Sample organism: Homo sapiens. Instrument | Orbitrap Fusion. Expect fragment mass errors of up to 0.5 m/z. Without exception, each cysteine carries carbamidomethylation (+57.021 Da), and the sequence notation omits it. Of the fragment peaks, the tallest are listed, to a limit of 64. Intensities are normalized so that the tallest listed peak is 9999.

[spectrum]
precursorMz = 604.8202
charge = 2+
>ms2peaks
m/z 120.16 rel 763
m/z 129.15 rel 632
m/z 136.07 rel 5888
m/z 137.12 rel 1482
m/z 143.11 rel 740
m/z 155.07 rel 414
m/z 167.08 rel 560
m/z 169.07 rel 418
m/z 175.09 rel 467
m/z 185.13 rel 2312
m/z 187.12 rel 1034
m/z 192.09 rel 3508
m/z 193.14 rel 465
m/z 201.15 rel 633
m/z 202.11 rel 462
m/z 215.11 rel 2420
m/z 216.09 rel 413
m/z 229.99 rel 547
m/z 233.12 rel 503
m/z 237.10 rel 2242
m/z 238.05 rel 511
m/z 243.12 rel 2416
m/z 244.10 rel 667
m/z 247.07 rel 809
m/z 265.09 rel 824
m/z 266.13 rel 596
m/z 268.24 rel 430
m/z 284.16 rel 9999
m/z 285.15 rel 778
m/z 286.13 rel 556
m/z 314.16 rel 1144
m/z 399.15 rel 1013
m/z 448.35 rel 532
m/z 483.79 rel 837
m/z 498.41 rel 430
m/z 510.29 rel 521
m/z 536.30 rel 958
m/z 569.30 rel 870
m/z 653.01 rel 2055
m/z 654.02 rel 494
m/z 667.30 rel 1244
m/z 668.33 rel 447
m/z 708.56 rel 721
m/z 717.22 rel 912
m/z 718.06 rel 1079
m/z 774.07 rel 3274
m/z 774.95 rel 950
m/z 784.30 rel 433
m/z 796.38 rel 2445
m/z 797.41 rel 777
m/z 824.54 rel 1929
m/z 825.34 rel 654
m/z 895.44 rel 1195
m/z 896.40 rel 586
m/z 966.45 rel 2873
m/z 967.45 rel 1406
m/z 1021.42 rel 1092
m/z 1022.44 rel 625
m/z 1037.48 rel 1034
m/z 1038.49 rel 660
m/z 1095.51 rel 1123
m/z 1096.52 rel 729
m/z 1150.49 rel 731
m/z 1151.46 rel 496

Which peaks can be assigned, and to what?
966.45	y(8)
796.38	y(6)
215.11	a(2)
243.12	b(2)
185.13	y(1)
967.45	y(8) iso1
667.30	y(5)
895.44	y(7)
314.16	b(3)
1095.51	y(9)
399.15	y(3)
536.30	y(4)
483.79	y(8)^2
797.41	y(6) iso1
1096.52	y(9) iso1
896.40	y(7) iso1
167.08	y(1)-18
448.35	y(7)^2
668.33	y(5) iso1
268.24	y(2)-18

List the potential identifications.
  IEAVEMHLTR(+10.01) [0.99]

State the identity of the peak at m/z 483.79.
Ion y(8)^2 is the peak at m/z 483.79: the last 8 residues (AVEMHLTR), charge 2+.

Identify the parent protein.
General transcription factor 3C polypeptide 4 (GTF3C4, Q9UKN8), residues 676 to 685.

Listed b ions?
b2 and b3.

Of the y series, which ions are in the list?
y1, y3, y4, y5, y6, y7, y8 and y9.